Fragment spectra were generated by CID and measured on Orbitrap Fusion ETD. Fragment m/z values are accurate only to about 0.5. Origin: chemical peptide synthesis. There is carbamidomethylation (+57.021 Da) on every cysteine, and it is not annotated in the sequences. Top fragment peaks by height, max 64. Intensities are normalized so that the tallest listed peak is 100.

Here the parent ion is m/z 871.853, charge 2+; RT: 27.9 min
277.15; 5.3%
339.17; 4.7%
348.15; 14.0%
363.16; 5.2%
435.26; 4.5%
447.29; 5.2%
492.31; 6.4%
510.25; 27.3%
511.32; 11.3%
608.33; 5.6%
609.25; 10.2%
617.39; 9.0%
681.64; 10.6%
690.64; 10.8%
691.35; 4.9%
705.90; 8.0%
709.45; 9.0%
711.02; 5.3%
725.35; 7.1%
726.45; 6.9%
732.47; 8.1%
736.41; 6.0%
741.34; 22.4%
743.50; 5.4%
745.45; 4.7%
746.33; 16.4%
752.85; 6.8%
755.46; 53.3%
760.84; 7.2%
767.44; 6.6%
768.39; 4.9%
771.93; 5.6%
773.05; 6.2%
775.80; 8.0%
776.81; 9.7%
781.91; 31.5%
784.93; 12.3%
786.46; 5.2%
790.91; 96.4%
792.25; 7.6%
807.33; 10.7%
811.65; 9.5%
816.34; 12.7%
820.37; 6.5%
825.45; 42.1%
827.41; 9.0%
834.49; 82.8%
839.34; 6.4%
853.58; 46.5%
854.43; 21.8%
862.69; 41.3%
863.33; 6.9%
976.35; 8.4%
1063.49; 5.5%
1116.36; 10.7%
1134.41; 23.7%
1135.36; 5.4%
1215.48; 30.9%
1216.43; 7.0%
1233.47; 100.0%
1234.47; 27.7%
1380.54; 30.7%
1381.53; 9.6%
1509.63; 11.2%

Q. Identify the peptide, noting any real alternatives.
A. EAYHEGECSAVFEASG (confidence 99%)

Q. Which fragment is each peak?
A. b11 = 1233.47, b14²⁺ = 790.91, b15²⁺ = 834.49, b13²⁺ = 755.46, parent-H2O²⁺ = 862.69, b11-H2O = 1215.48, b12 = 1380.54, b11+i = 1234.47, y5 = 510.25, b10 = 1134.41, b13-H2O²⁺ = 746.33, b7 = 816.34, y5+i = 511.32, b13 = 1509.63, y13²⁺ or b12²⁺ = 690.64, b10-H2O = 1116.36, y15²⁺ = 807.33, y6 = 609.25, b12+i = 1381.53, b11²⁺ = 617.39, b8 = 976.35, b11-H2O+i = 1216.43, y8 = 767.44, y5-H2O = 492.31, y14²⁺ = 771.93, b9 = 1063.49, b10+i = 1135.36, y4 = 363.16

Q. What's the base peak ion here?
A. Assignment for m/z 1233.47: b11, i.e. the first 11 residues (EAYHEGECSAV), charge 1+.

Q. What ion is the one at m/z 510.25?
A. At m/z 510.25 the ion is y5, which denotes the last 5 residues (FEASG), charge 1+.

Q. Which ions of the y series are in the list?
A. y4, y5, y6, y8, y14 and y15.

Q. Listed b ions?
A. b7, b8, b9, b10, b11, b12, b13, b14 and b15.